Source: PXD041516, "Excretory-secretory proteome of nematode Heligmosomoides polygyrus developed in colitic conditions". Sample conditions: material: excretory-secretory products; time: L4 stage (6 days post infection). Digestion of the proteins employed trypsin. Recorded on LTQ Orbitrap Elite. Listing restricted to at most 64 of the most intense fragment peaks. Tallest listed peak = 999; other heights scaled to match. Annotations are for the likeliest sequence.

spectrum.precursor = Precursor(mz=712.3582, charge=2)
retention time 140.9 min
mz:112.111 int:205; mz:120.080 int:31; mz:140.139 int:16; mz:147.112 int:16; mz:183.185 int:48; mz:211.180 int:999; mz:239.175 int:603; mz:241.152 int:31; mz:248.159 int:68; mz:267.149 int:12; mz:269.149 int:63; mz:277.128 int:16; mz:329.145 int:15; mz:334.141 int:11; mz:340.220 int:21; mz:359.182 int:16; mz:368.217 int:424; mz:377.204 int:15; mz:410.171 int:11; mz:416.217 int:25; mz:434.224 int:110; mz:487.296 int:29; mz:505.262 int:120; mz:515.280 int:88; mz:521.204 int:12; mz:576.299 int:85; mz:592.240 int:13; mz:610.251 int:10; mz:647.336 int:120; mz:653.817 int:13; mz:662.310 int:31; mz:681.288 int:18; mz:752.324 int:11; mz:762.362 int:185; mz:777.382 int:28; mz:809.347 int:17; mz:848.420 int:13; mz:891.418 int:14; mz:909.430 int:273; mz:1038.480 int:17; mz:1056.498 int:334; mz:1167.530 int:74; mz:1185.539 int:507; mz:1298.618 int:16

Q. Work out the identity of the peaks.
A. 211.180 -> a2, 239.175 -> b2, 1185.539 -> y11, 368.217 -> b3, 1056.498 -> y10, 909.430 -> y9, 762.362 -> y8, 647.336 -> y7, 505.262 -> y5, 434.224 -> y4, 515.280 -> b4, 576.299 -> y6, 1167.530 -> y11-H2O, 248.159 -> y2, 120.080 -> immonium F, 777.382 -> b6, 416.217 -> y4-H2O, 340.220 -> a3, 1038.480 -> y10-H2O, 147.112 -> y1, 1298.618 -> y12, 377.204 -> y3, 329.145 -> int. DAAA, 891.418 -> y9-H2O, 848.420 -> b7, 410.171 -> int. FFD, 334.141 -> int. FDA

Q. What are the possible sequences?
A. {"[Delta:H(2)C(2)]-VLEFFDAAAGETK": "probable"}

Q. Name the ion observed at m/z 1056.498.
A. That peak, m/z 1056.498, is y10: the last 10 residues (FFDAAAGETK), charge 1+.

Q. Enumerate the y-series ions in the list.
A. y1, y2, y3, y4, y5, y6, y7, y8, y9, y10, y11 and y12.